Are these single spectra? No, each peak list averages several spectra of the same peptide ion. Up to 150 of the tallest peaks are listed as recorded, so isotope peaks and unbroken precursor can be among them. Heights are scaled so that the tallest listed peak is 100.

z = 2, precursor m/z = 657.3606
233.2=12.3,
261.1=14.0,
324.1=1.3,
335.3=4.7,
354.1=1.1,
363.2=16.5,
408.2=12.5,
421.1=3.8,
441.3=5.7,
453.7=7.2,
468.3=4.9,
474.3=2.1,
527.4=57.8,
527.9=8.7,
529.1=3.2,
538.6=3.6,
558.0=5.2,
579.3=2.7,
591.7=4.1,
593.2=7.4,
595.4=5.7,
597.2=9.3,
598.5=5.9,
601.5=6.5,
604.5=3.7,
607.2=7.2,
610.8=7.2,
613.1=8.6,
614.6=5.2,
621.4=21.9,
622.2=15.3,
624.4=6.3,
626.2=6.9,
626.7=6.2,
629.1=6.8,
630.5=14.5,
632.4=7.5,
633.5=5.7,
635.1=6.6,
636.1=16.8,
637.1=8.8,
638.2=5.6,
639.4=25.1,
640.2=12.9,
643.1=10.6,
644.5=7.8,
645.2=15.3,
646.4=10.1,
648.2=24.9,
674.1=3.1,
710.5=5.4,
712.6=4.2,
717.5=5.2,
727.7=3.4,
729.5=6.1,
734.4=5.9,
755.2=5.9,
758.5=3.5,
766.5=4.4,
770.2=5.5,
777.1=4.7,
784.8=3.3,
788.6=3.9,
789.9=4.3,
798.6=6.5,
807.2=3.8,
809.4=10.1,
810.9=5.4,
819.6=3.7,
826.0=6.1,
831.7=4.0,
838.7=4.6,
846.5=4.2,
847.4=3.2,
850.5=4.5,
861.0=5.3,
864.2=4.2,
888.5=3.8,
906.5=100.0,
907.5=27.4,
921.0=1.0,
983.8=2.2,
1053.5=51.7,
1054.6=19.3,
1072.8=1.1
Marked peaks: 468.3 (y4) | 597.2 (y5) | 809.4 (y7) | 906.5 (y8) | 1053.5 (y9) | 527.4 (y9++) | 261.1 (b2) | 408.2 (b3) | 717.5 (b6) | 846.5 (b7) | 363.2 (y3-H2O) | 579.3 (y5-H2O) | 888.5 (y8-H2O) | 233.2 (a2) | 648.2 (parent-H2O++) | 907.5 (y8 13C) | 1054.6 (y9 13C)
Best hit: FLFPVIESFSK (confidence 99%)
Chemical formula: C66H96N12O16; Bonds covered: 5 of 10; From protein: Tuberous sclerosis 2 protein homolog (tsc2, Q9UUG9)

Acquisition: The sample originates from Schizosaccharomyces pombe. How were the ions fragmented? By CID. Fragment masses are of low resolution, good to about 0.5 m/z.